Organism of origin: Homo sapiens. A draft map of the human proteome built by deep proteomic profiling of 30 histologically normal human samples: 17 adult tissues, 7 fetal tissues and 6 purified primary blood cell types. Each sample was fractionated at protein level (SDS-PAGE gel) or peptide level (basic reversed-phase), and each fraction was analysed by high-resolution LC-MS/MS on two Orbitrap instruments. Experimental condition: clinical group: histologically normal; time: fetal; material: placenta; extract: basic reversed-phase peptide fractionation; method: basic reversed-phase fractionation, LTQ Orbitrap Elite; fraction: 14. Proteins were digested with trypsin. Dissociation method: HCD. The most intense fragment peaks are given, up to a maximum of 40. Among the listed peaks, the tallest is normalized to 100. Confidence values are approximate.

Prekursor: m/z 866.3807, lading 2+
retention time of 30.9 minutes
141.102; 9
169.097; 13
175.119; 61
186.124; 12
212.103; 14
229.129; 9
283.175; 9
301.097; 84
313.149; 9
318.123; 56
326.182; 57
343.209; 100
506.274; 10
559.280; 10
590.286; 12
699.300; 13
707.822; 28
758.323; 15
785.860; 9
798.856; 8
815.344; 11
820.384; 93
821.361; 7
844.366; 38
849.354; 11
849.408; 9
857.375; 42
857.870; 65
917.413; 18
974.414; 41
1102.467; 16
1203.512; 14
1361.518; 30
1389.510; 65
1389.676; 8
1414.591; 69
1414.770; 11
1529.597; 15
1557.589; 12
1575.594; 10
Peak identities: y1 +R = 175.119; y3 +PA = 343.209; y5 +SE = 559.280; y8 +PTC[Carbamidomethyl] = 917.413; b6 = 758.323; b7 +G = 815.344; y2-NH3 = 229.129; y3-NH3 = 326.182; y13-H2O^2 = 699.300; precursor-H2O^2 = 857.375; precursor-NH3^2 = 857.870; int(PNT) = 313.149
Candidate: C[Carbamidomethyl]RPNTQ[Deamidated]GPTC[Carbamidomethyl]SEPAR
Estimated probability: 40%
Competing matches: C[Carbamidomethyl]RPN[Deamidated]TQGPTC[Carbamidomethyl]SEPAR, probability 35%; C[Carbamidomethyl]R[Deamidated]PNTQGPTC[Carbamidomethyl]SEPAR, probability 10%
Localization is not certain.
Protein match: Laminin subunit alpha-5 (LAMA5, O15230)
Residues: 850-864